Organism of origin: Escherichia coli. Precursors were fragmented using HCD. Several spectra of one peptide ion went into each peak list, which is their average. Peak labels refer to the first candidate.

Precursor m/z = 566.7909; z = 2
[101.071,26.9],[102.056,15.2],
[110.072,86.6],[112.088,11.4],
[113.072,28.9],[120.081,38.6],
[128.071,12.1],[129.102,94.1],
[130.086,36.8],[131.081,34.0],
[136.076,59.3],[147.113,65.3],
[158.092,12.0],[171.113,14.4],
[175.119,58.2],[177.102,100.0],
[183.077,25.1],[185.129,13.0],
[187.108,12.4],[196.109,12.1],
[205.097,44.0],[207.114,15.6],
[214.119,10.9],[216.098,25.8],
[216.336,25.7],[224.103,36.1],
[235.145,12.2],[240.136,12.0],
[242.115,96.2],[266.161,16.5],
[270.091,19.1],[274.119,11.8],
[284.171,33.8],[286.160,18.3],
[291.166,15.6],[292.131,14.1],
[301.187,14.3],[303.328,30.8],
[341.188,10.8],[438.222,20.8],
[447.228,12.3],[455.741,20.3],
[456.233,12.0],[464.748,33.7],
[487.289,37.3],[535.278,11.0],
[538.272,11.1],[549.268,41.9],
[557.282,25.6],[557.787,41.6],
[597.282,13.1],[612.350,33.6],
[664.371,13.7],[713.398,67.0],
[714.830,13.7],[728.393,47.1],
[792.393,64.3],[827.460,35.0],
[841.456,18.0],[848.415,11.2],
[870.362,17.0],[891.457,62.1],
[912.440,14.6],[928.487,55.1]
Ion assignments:
  101.071 imm(Q)
  110.072 imm(H)
  120.081 imm(F)
  129.102 y1-H2O
  130.086 y1-NH3
  147.113 y1
  177.102 a2
  205.097 b2
  266.161 y2-H2O
  274.119 b3-H2O
  284.171 y2
  292.131 b3
  455.741 y8-H2O 2+
  456.233 y8-NH3 2+
  464.748 y8 2+
  557.787 parent-H2O 2+
  612.350 y5
  713.398 y6
  841.456 y7
  928.487 y8
Suggested sequence: GFSQTSQIHK (confidence 0.99)
PTMs: none; Calculated mass: 1131.5673 Da; Matched intensity: 44%